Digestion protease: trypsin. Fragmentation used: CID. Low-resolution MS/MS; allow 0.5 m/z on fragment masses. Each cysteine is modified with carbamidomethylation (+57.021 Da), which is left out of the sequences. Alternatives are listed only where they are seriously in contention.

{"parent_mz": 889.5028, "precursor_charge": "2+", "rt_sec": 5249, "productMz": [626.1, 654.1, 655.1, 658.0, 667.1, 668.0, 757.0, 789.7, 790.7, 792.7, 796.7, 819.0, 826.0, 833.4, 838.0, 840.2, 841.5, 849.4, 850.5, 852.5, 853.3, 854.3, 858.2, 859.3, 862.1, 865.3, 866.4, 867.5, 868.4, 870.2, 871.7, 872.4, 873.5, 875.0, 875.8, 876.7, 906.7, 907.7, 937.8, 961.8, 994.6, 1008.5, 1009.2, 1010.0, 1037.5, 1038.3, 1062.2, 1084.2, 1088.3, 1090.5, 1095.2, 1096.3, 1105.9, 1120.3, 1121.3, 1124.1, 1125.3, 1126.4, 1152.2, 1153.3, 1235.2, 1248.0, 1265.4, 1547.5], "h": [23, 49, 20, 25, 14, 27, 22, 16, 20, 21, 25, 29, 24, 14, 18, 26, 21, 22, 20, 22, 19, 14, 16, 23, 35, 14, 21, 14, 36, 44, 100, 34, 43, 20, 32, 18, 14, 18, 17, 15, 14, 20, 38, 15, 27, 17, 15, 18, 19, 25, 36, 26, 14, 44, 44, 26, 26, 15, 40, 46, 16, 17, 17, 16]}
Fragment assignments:
  626.1 b(6)
  654.1 y(6)
  655.1 y(6) isotope
  840.2 y(7)
  1095.2 y(10)
  1096.3 y(10) isotope
  1124.1 b(11)
  1152.2 y(11)
  1265.4 y(12)
Suggested sequence: DAVNLLGGPTWPVLLGR
Conf.: high, 90%
Modifications: none
Formula: C82H132N22O22
Theoretical neutral mass: 1776.9887 Da